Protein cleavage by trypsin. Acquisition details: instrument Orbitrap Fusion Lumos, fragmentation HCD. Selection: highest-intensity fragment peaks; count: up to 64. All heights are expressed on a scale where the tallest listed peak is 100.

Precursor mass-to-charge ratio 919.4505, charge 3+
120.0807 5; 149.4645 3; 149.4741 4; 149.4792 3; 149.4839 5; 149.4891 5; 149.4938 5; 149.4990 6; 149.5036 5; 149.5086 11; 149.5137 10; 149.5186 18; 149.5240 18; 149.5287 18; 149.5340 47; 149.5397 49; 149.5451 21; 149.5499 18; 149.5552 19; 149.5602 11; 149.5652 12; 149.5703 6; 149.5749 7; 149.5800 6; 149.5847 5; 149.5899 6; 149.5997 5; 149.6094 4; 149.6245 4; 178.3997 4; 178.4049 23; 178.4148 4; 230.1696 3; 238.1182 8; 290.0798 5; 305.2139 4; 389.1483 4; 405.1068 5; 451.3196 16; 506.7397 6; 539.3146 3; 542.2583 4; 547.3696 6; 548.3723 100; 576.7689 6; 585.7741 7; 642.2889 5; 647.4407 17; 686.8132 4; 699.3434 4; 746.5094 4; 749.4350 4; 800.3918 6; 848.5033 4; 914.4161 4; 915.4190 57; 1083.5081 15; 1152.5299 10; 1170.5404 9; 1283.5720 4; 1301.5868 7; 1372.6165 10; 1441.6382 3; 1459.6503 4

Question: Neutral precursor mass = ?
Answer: 2755.330 Da, found by subtracting 1.00728 from the m/z and multiplying the difference by 3.

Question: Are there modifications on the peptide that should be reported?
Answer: Yes, record a TMTpro tag on the N-terminus, carbamidomethylation on C3, carbamidomethylation on C14 and a TMTpro tag on K19.

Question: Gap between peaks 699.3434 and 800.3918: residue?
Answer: The residue matching the gap of 101.0484 is threonine (T), residue mass 101.0477.

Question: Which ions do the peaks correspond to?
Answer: y1 at 451.3196 | y2 at 548.3723 | y3 at 647.4407 | y4 at 746.5094 | b2 at 539.3146 | b3 at 699.3434 | b4 at 800.3918 | b5 at 915.4190 | b7 at 1083.5081 | b8 at 1170.5404 | b9 at 1301.5868 | b10 at 1372.6165 | b11 at 1459.6503 | b8-H2O at 1152.5299 | b9-H2O at 1283.5720 | b11-H2O at 1441.6382 | int(C(+57.02)EV) at 389.1483 | int(DC(+57.02)E) at 405.1068 | immonium F at 120.0807 | whole tag at 305.2139

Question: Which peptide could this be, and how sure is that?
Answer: (+304.21)-SFC(+57.02)TDPASMASFDC(+57.02)EVVPK(+304.21) [secure, 99%]

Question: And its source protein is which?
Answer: Receptor-type tyrosine-protein phosphatase eta (PTPRJ, Q12913), residues 714 to 732.

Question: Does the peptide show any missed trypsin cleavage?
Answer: None present.

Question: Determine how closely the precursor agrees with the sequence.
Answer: m/z calculated: 919.4457. Resulting error: +5.2 ppm.